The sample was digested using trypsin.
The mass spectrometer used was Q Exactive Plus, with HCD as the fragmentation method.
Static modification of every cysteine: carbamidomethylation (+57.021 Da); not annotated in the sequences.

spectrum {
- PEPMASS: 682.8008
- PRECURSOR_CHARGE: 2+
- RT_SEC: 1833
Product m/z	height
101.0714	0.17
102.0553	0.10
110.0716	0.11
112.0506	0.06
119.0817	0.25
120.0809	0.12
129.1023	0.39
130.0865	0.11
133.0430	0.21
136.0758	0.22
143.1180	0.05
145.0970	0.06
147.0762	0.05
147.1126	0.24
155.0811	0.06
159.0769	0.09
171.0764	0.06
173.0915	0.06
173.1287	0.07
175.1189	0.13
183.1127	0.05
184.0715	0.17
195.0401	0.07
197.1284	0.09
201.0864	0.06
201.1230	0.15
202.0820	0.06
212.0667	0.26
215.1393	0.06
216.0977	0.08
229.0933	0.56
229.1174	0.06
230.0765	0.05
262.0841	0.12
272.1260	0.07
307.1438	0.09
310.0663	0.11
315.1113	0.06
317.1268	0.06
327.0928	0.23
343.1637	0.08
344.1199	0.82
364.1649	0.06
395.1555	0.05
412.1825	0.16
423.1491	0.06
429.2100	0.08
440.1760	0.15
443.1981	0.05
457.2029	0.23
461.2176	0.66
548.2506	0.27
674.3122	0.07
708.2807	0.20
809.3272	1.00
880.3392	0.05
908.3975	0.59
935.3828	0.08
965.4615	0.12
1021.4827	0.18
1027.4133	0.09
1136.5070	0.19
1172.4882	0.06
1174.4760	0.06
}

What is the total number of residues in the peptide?
12 residues.

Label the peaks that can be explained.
{"y1 +K": 147.1126, "y2 +C": 307.1438, "y3 +G": 364.1649, "y4 +P": 461.2176, "y5 +S": 548.2506, "y6 +C": 708.2807, "y7 +T": 809.3272, "y8 +V": 908.3975, "y9 +L": 1021.4827, "y10 +D": 1136.5070, "b2 +NN": 229.0933, "b3 +D": 344.1199, "b4 +L": 457.2029, "y1-H2O": 129.1023, "y1-NH3": 130.0865, "b2-NH3": 212.0667, "b3-NH3": 327.0928, "b4-NH3": 440.1760, "a4": 429.2100, "int. PG": 155.0811, "int. VT-CO": 173.1287, "int. VT-H2O": 183.1127, "int. VT": 201.1230, "int. ND-CO": 202.0820, "int. DL": 229.1174, "int. ND": 230.0765, "int. TC": 262.0841, "int. PGC": 315.1113, "int. NDL": 343.1637, "imm(C(cam))": 133.0430}

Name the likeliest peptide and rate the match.
NNDLVTCSPGCK (99%)

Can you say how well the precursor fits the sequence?
Calculated m/z 682.8003 implies an error of +0.7 ppm.

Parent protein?
VSP (GL50803_00137617, A8BEU2, Giardia intestinalis), residues 590 to 601; the same sequence is also encoded elsewhere (other genes: 1).

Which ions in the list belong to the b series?
b2, b3 and b4.

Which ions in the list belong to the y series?
y1, y2, y3, y4, y5, y6, y7, y8, y9 and y10.